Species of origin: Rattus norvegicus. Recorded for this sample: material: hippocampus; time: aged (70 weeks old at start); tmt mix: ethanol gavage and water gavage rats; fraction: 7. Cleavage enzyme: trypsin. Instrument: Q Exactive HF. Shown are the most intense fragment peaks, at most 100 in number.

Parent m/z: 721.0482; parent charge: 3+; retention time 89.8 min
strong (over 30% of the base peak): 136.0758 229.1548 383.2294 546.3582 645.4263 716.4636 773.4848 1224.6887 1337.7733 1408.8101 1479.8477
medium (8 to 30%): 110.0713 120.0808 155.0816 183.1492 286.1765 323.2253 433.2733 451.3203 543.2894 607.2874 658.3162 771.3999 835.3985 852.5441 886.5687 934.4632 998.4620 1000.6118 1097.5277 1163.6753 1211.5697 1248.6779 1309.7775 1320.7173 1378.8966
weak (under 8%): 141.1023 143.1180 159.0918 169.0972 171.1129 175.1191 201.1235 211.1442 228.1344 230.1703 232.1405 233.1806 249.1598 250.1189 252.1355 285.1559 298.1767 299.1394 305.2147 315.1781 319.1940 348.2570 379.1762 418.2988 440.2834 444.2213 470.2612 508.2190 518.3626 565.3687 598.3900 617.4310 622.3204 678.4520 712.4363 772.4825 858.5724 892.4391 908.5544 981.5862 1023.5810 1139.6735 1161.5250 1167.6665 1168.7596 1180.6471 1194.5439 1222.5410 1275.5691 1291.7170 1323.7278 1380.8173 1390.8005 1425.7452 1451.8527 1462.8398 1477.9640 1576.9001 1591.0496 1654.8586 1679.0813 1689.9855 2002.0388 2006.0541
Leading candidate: [TMTpro]-QLVAGINYYLDVEM[Oxidation]GR
Certainty: 0.99
Formula: C90[13C]7H154N22[15N]2O29S; Calculated mass: 2160.1210 Da; Error: +0.8 ppm; Bonds covered: 14 of 15; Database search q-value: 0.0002; Protein match: Cystatin-C (Cst3, P14841); Protein positions: 75-90; Observed mass: 2160.123 Da; Stretches of unproven order: L10-D11
Ion assignments: imm Y = 136.0758, y1 = 175.1191, internal VAG = 228.1344, y2 = 232.1405, internal GIN = 285.1559, intact tag = 305.2147, y3-CH4SO = 315.1781, y3 = 379.1762, b1 = 433.2733, y4-CH4SO = 444.2213, y4 = 508.2190, a2 = 518.3626, y5-CH4SO = 543.2894, b2 = 546.3582, y5 = 607.2874, a3 = 617.4310, b3 = 645.4263, y6-CH4SO = 658.3162, b4 = 716.4636, y7-CH4SO = 771.3999, b5 = 773.4848, y7 = 835.3985, a6 = 858.5724, b6 = 886.5687, y8-CH4SO = 934.4632, y8 = 998.4620, b7 = 1000.6118, y9-CH4SO = 1097.5277, y9 = 1161.5250, b8 = 1163.6753, y10-CH4SO = 1211.5697, y10 = 1275.5691